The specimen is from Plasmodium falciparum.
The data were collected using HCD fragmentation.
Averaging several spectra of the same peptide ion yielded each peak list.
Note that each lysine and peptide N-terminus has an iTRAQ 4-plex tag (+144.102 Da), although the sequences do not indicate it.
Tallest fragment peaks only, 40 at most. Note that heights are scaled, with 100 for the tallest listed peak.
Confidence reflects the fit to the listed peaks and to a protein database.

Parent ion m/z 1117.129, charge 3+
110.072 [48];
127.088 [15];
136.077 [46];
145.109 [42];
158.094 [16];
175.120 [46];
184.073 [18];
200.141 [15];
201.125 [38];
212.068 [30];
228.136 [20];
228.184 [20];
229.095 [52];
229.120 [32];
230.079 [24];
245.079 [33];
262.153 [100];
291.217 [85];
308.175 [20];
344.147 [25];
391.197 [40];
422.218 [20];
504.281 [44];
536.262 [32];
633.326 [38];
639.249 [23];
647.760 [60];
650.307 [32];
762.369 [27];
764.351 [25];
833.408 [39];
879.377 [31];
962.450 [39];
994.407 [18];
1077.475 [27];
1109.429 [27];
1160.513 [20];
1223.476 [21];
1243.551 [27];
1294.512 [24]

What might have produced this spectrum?
1. YNNNNDDDNAIDIDEVM[Oxidation]M[Oxidation]DEAEELESR	0.99

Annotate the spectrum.
136.077 → immonium Y
145.109 → intact tag
158.094 → y1-NH3
175.120 → y1
201.125 → ID-CO internal
229.095 → NN internal
229.120 → ID internal
230.079 → ND internal
245.079 → DE internal
262.153 → y2
308.175 → b1
344.147 → DID internal
391.197 → y3
422.218 → b2
504.281 → y4
536.262 → b3
633.326 → y5
650.307 → b4
762.369 → y6
764.351 → b5
833.408 → y7
879.377 → b6
962.450 → y8
994.407 → b7
1077.475 → y9
1109.429 → b8
1160.513 → y10-CH4SO
1223.476 → b9
1294.512 → b10

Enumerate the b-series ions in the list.
b1, b2, b3, b4, b5, b6, b7, b8, b9 and b10.

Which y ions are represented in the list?
y1, y2, y3, y4, y5, y6, y7, y8 and y9.

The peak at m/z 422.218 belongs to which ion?
m/z 422.218: b2, the first 2 residues (YN), charge 1+.